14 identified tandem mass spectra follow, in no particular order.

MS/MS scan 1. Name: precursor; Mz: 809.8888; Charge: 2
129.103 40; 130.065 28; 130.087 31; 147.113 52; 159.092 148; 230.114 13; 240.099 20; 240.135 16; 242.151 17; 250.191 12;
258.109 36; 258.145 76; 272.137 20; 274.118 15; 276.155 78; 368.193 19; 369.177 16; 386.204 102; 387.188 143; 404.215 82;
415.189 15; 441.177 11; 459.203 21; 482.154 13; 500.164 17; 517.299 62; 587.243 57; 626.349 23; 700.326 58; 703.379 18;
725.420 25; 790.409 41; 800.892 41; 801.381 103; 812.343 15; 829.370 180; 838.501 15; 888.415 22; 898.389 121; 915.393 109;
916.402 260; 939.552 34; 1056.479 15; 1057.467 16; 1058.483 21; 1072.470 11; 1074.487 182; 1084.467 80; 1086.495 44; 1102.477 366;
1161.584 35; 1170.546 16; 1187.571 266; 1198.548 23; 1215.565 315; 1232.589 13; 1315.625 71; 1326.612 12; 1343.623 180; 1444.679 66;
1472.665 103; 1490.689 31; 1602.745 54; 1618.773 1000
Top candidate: RDADELESWIQEK 99%
Precursor mass error: -0.3 ppm
Bond coverage: 10 of 12
Peaks accounted for: {"129.103": "y1-H2O", "130.087": "y1-NH3", "147.113": "y1", "159.092": "immonium W", "230.114": "int(QE-CO)", "240.099": "int(QE-H2O)", "242.151": "int(IQ)", "258.109": "int(QE)", "258.145": "y2-H2O", "272.137": "b2", "274.118": "int(SW)", "276.155": "y2", "386.204": "y3-H2O", "387.188": "y3-NH3", "404.215": "y3", "415.189": "b7²⁺", "441.177": "b4-NH3", "517.299": "y4", "587.243": "b5", "700.326": "b6", "703.379": "y5", "790.409": "y6", "800.892": "prec-H2O²⁺", "801.381": "prec-NH3²⁺", "812.343": "b7-NH3", "829.370": "b7", "898.389": "b8-H2O", "916.402": "b8", "1074.487": "a9", "1084.467": "b9-H2O", "1102.477": "b9", "1161.584": "y9", "1187.571": "a10", "1198.548": "b10-NH3", "1215.565": "b10", "1315.625": "a11", "1343.623": "b11", "1444.679": "a12", "1472.665": "b12", "1618.773": "prec"}

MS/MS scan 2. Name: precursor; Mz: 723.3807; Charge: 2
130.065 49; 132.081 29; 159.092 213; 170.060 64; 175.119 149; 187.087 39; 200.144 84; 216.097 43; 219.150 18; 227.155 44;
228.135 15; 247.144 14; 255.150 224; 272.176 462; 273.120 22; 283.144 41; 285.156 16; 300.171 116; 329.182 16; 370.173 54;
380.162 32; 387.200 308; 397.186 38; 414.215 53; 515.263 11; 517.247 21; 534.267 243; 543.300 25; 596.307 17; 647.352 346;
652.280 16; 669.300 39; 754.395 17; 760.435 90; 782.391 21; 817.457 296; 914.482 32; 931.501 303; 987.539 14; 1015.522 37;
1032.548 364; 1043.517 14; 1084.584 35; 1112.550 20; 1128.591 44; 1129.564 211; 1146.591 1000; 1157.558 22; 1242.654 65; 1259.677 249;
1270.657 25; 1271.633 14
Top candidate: WLNTNGILFPDR 99%
Precursor mass error: +0.4 ppm
Bond coverage: 10 of 11
From protein: type I protein arginine methyltransferase (LOC113492473, A0A7E5VBR4)
Taxon: Trichoplusia ni
Peaks accounted for: {"159.092": "immonium W", "175.119": "y1", "216.097": "int(NT)", "228.135": "int(LN)", "272.176": "a2", "273.120": "y2-NH3", "285.156": "int(NGI)", "300.171": "b2", "329.182": "int(LNT)", "370.173": "y3-NH3", "387.200": "y3", "397.186": "b3-NH3", "414.215": "b3", "515.263": "b4", "517.247": "y4-NH3", "534.267": "y4", "647.352": "y5", "669.300": "b6-NH3", "760.435": "y6", "782.391": "b7-NH3", "817.457": "y7", "914.482": "y8-NH3", "931.501": "y8", "1015.522": "y9-NH3", "1032.548": "y9", "1128.591": "y10-H2O", "1129.564": "y10-NH3", "1146.591": "y10", "1242.654": "y11-NH3", "1259.677": "y11", "1271.633": "b11"}

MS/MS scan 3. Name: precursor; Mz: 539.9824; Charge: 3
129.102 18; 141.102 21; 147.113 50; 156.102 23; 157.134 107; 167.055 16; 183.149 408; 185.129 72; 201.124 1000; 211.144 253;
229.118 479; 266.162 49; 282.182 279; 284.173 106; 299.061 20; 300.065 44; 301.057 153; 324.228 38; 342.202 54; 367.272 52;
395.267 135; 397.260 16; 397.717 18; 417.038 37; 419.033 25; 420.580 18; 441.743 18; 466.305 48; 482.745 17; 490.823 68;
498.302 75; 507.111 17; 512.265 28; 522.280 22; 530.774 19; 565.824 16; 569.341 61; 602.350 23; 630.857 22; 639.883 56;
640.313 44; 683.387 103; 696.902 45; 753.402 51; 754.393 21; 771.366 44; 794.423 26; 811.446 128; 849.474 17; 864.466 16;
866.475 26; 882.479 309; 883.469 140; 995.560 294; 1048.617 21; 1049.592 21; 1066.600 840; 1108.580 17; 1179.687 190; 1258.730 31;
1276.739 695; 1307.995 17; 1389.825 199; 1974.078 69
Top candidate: DILPIALAQNATLHK 99%
Precursor mass error: +0.2 ppm
Bond coverage: 13 of 14
From protein: G2/mitotic-specific cyclin-B3 isoform X1 (LOC113493085, A0A7E5VEH9)
Taxon: Trichoplusia ni
Peaks accounted for: {"129.102": "y1-H2O", "147.113": "y1", "157.134": "int(IA-CO)", "183.149": "int(LP-CO)", "185.129": "int(IA)", "201.124": "a2", "211.144": "int(LP)", "229.118": "b2", "266.162": "y2-H2O", "282.182": "int(PIA)", "284.173": "y2", "324.228": "int(ILP)", "342.202": "b3", "395.267": "int(LPIA)", "397.260": "y3", "397.717": "y7-NH3²⁺", "441.743": "y8²⁺", "466.305": "int(PIALA)", "498.302": "y4", "569.341": "y5", "683.387": "y6", "794.423": "y7-NH3", "811.446": "y7", "864.466": "y8-H2O", "882.479": "y8", "995.560": "y9", "1049.592": "b10", "1066.600": "y10", "1179.687": "y11", "1258.730": "y12-H2O", "1276.739": "y12", "1389.825": "y13"}

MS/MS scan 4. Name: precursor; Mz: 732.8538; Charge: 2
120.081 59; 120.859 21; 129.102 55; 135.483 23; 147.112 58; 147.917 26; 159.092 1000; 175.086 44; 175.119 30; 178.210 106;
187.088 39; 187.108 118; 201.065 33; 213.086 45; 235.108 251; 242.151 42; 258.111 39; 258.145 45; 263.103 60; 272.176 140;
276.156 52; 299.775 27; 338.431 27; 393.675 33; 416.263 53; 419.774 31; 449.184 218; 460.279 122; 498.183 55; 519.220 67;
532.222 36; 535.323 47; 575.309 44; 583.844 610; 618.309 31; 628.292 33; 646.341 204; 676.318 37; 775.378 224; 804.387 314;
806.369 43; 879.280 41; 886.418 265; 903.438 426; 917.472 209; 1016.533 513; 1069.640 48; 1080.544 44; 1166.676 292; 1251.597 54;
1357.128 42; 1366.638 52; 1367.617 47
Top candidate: DFWLQEADAIEK 99%
Precursor mass error: -0.1 ppm
Bond coverage: 9 of 11
Peaks accounted for: {"120.081": "immonium F", "129.102": "y1-H2O", "147.112": "y1", "159.092": "immonium W", "235.108": "a2", "242.151": "int(LQ)", "258.111": "int(QE)", "258.145": "y2-H2O", "263.103": "b2", "276.156": "y2", "449.184": "b3", "460.279": "y4", "575.309": "y5", "646.341": "y6", "775.378": "y7", "886.418": "y8-NH3", "903.438": "y8", "1016.533": "y9"}

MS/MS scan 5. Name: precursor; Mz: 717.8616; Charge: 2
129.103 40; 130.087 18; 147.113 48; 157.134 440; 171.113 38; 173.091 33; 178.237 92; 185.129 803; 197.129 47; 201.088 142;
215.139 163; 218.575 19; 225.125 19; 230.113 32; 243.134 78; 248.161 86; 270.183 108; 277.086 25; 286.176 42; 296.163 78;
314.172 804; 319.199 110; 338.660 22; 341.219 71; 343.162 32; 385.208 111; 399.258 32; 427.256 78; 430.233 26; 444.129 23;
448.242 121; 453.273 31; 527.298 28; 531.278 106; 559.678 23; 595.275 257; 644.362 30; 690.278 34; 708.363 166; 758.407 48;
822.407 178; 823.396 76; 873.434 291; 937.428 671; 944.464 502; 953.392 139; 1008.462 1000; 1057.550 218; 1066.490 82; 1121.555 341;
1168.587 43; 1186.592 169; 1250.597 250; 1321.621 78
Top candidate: LAELADNIM[+15.9949]EATK 99%
Precursor mass error: +1.0 ppm
Bond coverage: 12 of 12
From protein: Uncharacterized protein LOC113500711 (LOC113500711, A0A7E5W9S7)
Taxon: Trichoplusia ni
Peaks accounted for: {"129.103": "y1-H2O", "130.087": "y1-NH3", "147.113": "y1", "157.134": "a2", "173.091": "int(AT)", "185.129": "b2", "201.088": "int(AE)", "215.139": "int(EL-CO)", "225.125": "int(EL-H2O)", "243.134": "int(EL)", "248.161": "y2", "277.086": "int(M[+15.9949]E)", "286.176": "a3", "296.163": "b3-H2O", "314.172": "b3", "319.199": "y3", "343.162": "int(DNI)", "385.208": "int(AELA)", "399.258": "a4", "427.256": "b4", "430.233": "y4-H2O", "448.242": "y4", "531.278": "y5-CH4SO", "595.275": "y5", "644.362": "y6-CH4SO", "708.363": "y6", "758.407": "y7-CH4SO", "822.407": "y7", "873.434": "y8-CH4SO", "937.428": "y8", "944.464": "y9-CH4SO", "1008.462": "y9", "1057.550": "y10-CH4SO", "1121.555": "y10", "1186.592": "y11-CH4SO", "1250.597": "y11", "1321.621": "y12"}

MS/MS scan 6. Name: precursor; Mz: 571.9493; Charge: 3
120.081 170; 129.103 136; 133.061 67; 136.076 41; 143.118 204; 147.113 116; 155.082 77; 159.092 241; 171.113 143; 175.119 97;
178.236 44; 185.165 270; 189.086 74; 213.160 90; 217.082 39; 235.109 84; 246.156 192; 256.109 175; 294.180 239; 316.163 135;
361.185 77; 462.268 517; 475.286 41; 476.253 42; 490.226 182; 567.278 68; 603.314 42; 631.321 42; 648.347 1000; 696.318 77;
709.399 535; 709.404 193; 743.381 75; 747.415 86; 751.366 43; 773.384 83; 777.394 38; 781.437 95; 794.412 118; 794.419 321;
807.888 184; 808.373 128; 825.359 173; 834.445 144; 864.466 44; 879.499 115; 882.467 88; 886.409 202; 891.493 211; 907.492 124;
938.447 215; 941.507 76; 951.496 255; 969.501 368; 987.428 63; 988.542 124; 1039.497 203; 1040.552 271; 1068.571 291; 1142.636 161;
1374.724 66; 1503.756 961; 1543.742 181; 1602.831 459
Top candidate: VADFNKTIEESADFK 99%
Precursor mass error: +0.2 ppm
Bond coverage: 9 of 14
Peaks accounted for: {"120.081": "immonium F", "129.103": "y1-H2O", "143.118": "a2", "147.113": "y1", "171.113": "b2", "294.180": "y2", "567.278": "y5", "696.318": "y6", "807.888": "y14²⁺", "825.359": "y7", "938.447": "y8", "1039.497": "y9", "1543.742": "y13"}

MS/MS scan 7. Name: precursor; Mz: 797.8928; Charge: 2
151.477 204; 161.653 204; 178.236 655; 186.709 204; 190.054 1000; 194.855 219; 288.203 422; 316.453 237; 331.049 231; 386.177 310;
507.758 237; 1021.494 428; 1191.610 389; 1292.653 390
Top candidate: [+42.0106]-M[+15.9949]ITAVNEFLDDLR 90%
Precursor mass error: +0.1 ppm
Bond coverage: 5 of 12
From protein: Juvenile hormone esterase-like isoform X1 (LOC113498447, A0A7E5W0T6)
Taxon: Trichoplusia ni
Peaks accounted for: {"190.054": "b1", "288.203": "y2", "386.177": "b3-H2O", "1021.494": "y8", "1191.610": "y10", "1292.653": "y11"}

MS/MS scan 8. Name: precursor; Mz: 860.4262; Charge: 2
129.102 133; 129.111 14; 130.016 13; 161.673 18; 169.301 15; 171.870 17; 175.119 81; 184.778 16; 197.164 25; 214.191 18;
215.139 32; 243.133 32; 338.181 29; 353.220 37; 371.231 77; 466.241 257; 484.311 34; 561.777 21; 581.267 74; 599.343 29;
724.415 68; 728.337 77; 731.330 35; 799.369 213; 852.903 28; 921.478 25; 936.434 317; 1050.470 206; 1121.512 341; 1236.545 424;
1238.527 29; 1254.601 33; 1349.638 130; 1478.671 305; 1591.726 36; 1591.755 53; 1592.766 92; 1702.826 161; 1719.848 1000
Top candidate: KLEIDANHAFDQYR 99%
Precursor mass error: +0.1 ppm
Bond coverage: 13 of 13
Peaks accounted for: {"175.119": "y1", "214.191": "a2", "215.139": "int(LE-CO)", "243.133": "int(LE)", "338.181": "y2", "353.220": "b3-H2O", "371.231": "b3", "466.241": "y3", "484.311": "b4", "561.777": "b10-NH3²⁺", "581.267": "y4", "599.343": "b5", "728.337": "y5", "731.330": "y12-NH3²⁺", "799.369": "y6", "921.478": "b8", "936.434": "y7", "1050.470": "y8", "1121.512": "y9", "1236.545": "y10", "1254.601": "b11", "1349.638": "y11", "1478.671": "y12", "1591.755": "y13", "1592.766": "y13 13C", "1719.848": "prec"}

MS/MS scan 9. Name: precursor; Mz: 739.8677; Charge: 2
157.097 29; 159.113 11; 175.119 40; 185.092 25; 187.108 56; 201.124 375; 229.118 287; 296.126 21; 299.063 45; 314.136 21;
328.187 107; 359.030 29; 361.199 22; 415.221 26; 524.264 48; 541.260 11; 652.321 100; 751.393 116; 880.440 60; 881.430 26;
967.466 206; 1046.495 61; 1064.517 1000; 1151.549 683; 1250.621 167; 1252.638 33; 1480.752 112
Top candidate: DIVSPSEVQYWR 99%
Precursor mass error: +0.5 ppm
Bond coverage: 10 of 11
From protein: Glycerophosphodiester phosphodiesterase 1 isoform X1 (LOC113492359, A0A7E5VBH1)
Taxon: Trichoplusia ni
Peaks accounted for: {"157.097": "int(SP-CO)", "159.113": "int(VS-CO)", "175.119": "y1", "185.092": "int(SP)", "187.108": "int(VS)", "201.124": "a2", "229.118": "b2", "296.126": "int(PSE-H2O)", "314.136": "int(PSE)", "328.187": "b3", "361.199": "y2", "415.221": "b4", "524.264": "y3", "541.260": "int(PSEVQ)", "652.321": "y4", "751.393": "y5", "880.440": "y6", "967.466": "y7", "1046.495": "y8-H2O", "1064.517": "y8", "1151.549": "y9", "1250.621": "y10"}

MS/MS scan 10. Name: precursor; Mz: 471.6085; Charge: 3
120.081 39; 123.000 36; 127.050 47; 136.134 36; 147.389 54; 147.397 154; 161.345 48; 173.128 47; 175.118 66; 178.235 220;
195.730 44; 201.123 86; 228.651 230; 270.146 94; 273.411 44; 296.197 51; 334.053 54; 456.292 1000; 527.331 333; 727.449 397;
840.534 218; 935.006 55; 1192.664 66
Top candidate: GDISTVISLAPALR 90%
Precursor mass error: +0.1 ppm
Bond coverage: 5 of 13
From protein: Superoxide dismutase (LOC113508859, A0A7E5X3N0)
Taxon: Trichoplusia ni
Peaks accounted for: {"173.128": "int(IS-CO)", "175.118": "y1", "201.123": "int(IS)", "228.651": "y4²⁺", "456.292": "y4", "527.331": "y5", "727.449": "y7", "840.534": "y8"}

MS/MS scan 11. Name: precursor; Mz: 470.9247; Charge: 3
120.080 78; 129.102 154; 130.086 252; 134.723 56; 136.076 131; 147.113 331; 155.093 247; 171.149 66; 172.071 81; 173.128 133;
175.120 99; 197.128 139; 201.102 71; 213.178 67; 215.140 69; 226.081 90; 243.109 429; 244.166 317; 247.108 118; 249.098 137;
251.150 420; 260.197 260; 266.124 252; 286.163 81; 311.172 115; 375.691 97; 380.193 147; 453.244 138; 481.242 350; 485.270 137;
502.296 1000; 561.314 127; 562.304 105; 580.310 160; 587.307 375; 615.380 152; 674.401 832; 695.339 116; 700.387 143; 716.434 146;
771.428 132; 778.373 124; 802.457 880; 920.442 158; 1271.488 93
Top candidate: IHETVDTINQLK 99%
Precursor mass error: +0.6 ppm
Bond coverage: 9 of 11
Peaks accounted for: {"129.102": "y1-H2O", "130.086": "y1-NH3", "147.113": "y1", "251.150": "b2", "260.197": "y2", "380.193": "b3", "453.244": "a4", "481.242": "b4", "485.270": "y4-NH3", "502.296": "y4", "562.304": "b5-H2O", "580.310": "b5", "615.380": "y5", "695.339": "b6", "716.434": "y6", "778.373": "b7-H2O"}

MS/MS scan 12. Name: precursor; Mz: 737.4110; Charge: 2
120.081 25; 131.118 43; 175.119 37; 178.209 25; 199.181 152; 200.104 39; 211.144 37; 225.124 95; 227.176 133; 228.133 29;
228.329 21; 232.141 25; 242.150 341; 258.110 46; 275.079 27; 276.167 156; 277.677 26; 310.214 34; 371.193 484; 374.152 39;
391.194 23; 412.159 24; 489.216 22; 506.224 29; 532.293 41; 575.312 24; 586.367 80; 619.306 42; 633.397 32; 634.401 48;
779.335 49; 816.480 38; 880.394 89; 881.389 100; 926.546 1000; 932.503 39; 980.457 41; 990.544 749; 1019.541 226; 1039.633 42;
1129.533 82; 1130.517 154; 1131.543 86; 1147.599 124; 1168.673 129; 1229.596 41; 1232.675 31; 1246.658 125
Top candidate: LQEIPTFLPIM[+15.9949]R 90%
Precursor mass error: +0.9 ppm
Bond coverage: 5 of 11
Peaks accounted for: {"120.081": "immonium F", "175.119": "y1", "225.124": "b2-NH3", "242.150": "b2", "371.193": "b3", "532.293": "y4", "926.546": "y8-CH4SO", "990.544": "y8", "1039.633": "y9-CH4SO", "1168.673": "y10-CH4SO", "1232.675": "y10"}

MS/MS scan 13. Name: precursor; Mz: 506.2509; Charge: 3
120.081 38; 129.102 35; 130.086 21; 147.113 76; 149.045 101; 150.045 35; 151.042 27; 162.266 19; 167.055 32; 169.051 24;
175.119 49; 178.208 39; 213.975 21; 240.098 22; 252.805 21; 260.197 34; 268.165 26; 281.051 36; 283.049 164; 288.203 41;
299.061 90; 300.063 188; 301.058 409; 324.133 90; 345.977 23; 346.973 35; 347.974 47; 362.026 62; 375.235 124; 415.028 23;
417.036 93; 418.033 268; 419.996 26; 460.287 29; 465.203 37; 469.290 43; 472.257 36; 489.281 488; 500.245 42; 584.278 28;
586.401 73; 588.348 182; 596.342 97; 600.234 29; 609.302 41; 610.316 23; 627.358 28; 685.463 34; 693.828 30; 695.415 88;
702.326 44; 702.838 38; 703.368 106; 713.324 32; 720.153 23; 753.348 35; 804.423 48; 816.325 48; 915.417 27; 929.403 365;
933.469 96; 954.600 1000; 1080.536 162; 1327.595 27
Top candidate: IGEHFETDVNSLR 99%
Precursor mass error: -0.6 ppm
Bond coverage: 11 of 12
From protein: BTB/POZ domain-containing protein KCTD9-like (LOC113495281, A0A7E5VN40)
Taxon: Trichoplusia ni
Peaks accounted for: {"120.081": "immonium F", "175.119": "y1", "288.203": "y2", "324.133": "int(GEH)", "375.235": "y3", "465.203": "b8²⁺", "472.257": "y4-NH3", "489.281": "y4", "500.245": "prec-H2O³⁺", "584.278": "b5", "588.348": "y5", "609.302": "y10²⁺", "693.828": "y12-NH3²⁺", "702.326": "y12²⁺", "703.368": "y6", "713.324": "b6", "804.423": "y7", "929.403": "b8", "933.469": "y8", "1080.536": "y9"}

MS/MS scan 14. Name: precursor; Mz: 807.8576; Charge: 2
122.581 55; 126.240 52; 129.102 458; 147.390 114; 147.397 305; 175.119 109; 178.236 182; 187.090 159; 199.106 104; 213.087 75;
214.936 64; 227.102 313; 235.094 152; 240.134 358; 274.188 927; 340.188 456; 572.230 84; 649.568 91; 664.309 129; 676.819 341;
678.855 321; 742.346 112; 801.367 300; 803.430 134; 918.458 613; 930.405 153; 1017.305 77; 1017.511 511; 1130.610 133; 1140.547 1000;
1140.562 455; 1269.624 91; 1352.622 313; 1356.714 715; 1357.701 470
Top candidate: MMPDPLEHATGMER 99%
Precursor mass error: +0.4 ppm
Bond coverage: 7 of 13
Peaks accounted for: {"175.119": "y1", "235.094": "a2", "340.188": "int(PLE)", "664.309": "y6", "676.819": "y12²⁺", "742.346": "y13²⁺", "801.367": "y7", "930.405": "y8", "1140.547": "y10", "1352.622": "y12"}

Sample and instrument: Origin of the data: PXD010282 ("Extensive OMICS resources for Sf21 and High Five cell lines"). The study's record names Spodoptera frugiperda and Trichoplusia ni. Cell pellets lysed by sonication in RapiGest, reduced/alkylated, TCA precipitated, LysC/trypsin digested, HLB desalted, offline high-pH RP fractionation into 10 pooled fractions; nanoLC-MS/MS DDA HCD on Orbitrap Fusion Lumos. Digestion enzyme: trypsin. The peak lists were processed by MaxQuant, which moves fragments of known charge to their 1+ m/z.